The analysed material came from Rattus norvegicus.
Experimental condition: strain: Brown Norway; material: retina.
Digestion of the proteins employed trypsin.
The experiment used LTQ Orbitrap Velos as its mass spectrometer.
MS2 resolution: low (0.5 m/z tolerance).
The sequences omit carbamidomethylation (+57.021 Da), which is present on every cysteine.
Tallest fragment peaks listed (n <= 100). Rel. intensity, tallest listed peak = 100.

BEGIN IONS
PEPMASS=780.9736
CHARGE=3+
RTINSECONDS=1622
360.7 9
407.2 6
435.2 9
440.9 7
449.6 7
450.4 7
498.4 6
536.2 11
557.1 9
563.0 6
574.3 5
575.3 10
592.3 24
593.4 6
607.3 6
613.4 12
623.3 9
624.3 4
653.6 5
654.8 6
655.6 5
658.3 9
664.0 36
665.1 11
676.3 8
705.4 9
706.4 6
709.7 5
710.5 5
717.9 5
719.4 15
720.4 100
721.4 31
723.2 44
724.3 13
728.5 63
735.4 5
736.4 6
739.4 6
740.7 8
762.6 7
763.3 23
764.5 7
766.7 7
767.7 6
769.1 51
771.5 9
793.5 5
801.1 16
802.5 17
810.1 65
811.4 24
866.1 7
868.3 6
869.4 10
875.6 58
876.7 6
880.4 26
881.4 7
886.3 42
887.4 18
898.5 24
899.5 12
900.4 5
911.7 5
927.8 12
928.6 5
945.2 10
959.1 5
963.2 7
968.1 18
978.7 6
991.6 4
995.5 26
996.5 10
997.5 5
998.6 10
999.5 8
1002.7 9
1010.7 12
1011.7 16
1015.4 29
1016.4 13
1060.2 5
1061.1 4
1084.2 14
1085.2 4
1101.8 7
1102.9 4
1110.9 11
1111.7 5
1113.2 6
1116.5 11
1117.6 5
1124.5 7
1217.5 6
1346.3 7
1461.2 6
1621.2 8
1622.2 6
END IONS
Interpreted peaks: y(6)+ 720.4; y(13)++ 810.1; y(12)++ 728.5; y(14)++ 875.6; b(7)+ 723.2; b(8)+ 886.3; y(11)++ 664.0; y(6)+ isotope 721.4; b(9)+ 1015.4; y(7)+ 880.4; y(8)+ 995.5; b(14)++ 811.4; b(6)+ 592.3; y(16)++ 968.1; b(8)+ isotope 887.4; b(14)-H2O++ 802.5; y(17)++ 1011.7; y(12)-H2O++ 719.4; b(19)++ 1084.2; b(9)+ isotope 1016.4; b(7)+ isotope 724.3; y(10)++ 613.4; y(4)+ 536.2; b(10)+ 1116.5; y(8)+ isotope 996.5; b(6)-NH3+ 575.3; y(3)+ 435.2; y(5)+ 623.3; y(6)++ 360.7; y(9)+ 1124.5; y(7)+ isotope 881.4; y(7)++ 440.9; b(8)-H2O+ 868.3; b(11)+ 1217.5; y(11)-H2O++ 654.8; b(4)+ 407.2; b(6)+ isotope 593.4; b(10)+ isotope 1117.6; b(6)-H2O+ 574.3; y(5)+ isotope 624.3
Sequence: GDFSGQMYETTEDCPSTMER (firm)
Mods: only the fixed ones | Formula: C94H141N25O39S3 | Theoretical neutral mass: 2339.8981 Da | Precursor mass error: +0.4 ppm | Share of listed intensity explained: 62% | Backbone bonds with an ion: 15 of 19 | Protein match: Gamma-crystallin S (Crygs, P0C5E9) | Protein positions: 102-121 | Taxon: Rattus norvegicus | Order not shown by the fragments: G1-F3, G5-Q6, M18-E19